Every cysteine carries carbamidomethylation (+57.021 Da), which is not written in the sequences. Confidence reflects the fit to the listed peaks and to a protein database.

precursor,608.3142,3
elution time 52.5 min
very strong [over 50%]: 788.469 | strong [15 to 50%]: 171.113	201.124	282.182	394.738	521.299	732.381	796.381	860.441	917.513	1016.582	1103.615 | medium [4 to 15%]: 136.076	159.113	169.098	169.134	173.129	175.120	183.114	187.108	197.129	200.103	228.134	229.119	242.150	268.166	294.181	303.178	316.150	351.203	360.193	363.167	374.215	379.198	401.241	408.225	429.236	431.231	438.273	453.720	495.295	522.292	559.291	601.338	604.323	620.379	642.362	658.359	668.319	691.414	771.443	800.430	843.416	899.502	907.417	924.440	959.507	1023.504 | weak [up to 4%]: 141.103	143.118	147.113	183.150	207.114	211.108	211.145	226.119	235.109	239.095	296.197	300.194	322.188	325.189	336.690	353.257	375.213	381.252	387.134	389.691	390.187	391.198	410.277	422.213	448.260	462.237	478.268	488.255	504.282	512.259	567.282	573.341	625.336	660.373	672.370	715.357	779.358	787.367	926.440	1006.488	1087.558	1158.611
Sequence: LGAPVYAQVQQM[Oxidation]FAQR (prob. 0.99)
Share of listed intensity explained: 27%
Backbone bonds with an ion: 12 of 15
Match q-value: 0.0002
Source protein: DUF2059 domain-containing protein (PSPTO_1732, Q885U9)
Position in protein: 43-58
Observed mass: 1821.921 Da
Stretches of unproven order: L1-G2, P4-V5, M12-F13
Fragment ions: 175.120 (y1+) | 303.178 (y2+) | 374.215 (y3+) | 668.319 (y5+) | 796.381 (y6+) | 924.440 (y7+) | 1023.504 (y8+) | 512.259 (y8++) | 171.113 (b2+) | 242.150 (b3+) | 438.273 (b5+) | 601.338 (b6+) | 672.370 (b7+) | 800.430 (b8+) | 899.502 (b9+) | 604.323 (y5-CH4SO+) | 732.381 (y6-CH4SO+) | 779.358 (y6-NH3+) | 860.441 (y7-CH4SO+) | 907.417 (y7-NH3+) | 959.507 (y8-CH4SO+) | 1006.488 (y8-NH3+) | 1158.611 (y10-CH4SO+) | 143.118 (a2+) | 410.277 (a5+) | 573.341 (a6+) | 136.076 (imm Y)
Probably mixed in: ISVEPAVLNFK (2+, m/z 608.85): 147.113 (y1+) | 201.124 (b2+) | 294.181 (y2+) | 300.194 (b3+) | 408.225 (y3+) | 429.236 (b4+) | 620.379 (y5+) | 691.414 (y6+) | 788.469 (y7+) | 917.513 (y8+) | 1016.582 (y9+) | 1103.615 (y10+)

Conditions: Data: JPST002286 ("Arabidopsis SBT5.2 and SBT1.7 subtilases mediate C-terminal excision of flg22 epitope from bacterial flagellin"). The study sought Arabidopsis apoplastic proteases that cleave bacterial flagellin at the C-terminus of the flg22 epitope. Proteins secreted into submerged culture medium were separated by native two-dimensional electrophoresis, active gel pieces were found with a fluorescence-quenching substrate and identified by in-gel digestion proteomics. Flagellin digests made with medium from wild-type and subtilase mutant plants were compared, and the leaf apoplast proteome was compared with the submerged culture medium proteome. Conditions of this sample: organism: Arabidopsis thaliana; strain: Columbia; material: submerged culture medium; genotype: wild type; medium: B5 liquid medium with 1% sucrose; extract: Lys-C/trypsin digest. The proteins underwent trypsin digestion. Instrument = Q Exactive; fragmentation = HCD.